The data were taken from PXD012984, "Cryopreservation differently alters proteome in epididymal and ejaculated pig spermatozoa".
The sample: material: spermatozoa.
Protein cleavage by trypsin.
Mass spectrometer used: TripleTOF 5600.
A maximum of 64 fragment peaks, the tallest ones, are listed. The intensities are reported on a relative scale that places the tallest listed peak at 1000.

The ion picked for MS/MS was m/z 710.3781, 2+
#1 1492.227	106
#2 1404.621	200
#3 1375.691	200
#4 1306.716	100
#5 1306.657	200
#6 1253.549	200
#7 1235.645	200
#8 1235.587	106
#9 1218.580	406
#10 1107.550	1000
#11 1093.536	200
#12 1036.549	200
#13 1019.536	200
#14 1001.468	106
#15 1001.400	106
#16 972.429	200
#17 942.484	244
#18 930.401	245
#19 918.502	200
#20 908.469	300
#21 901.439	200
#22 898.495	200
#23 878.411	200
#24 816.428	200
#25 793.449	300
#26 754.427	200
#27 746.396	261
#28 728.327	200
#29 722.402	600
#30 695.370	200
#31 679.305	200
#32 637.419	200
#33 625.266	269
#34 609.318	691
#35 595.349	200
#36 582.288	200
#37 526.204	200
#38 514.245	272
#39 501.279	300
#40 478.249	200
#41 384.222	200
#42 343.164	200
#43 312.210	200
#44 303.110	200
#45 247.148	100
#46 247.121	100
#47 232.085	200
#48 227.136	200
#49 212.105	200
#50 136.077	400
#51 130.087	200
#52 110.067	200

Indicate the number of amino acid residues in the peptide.
Peptide length = 13 residues.

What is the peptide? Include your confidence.
LAQAQDALDALYK
Reliability: 0.99

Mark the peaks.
{"y1-NH3": 130.087, "imm. Y": 136.077, "b4": 384.222, "y5": 609.318, "y6": 722.402, "y7": 793.449, "y8": 908.469, "y9": 1036.549, "b11-NH3": 1093.536, "y10": 1107.550, "y11-NH3": 1218.580, "y11": 1235.645, "y12": 1306.657}

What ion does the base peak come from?
At m/z 1107.550 the ion is y10, which denotes the last 10 residues (AQDALDALYK), charge 1+.

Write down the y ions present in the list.
y5, y6, y7, y8, y9, y10, y11 and y12.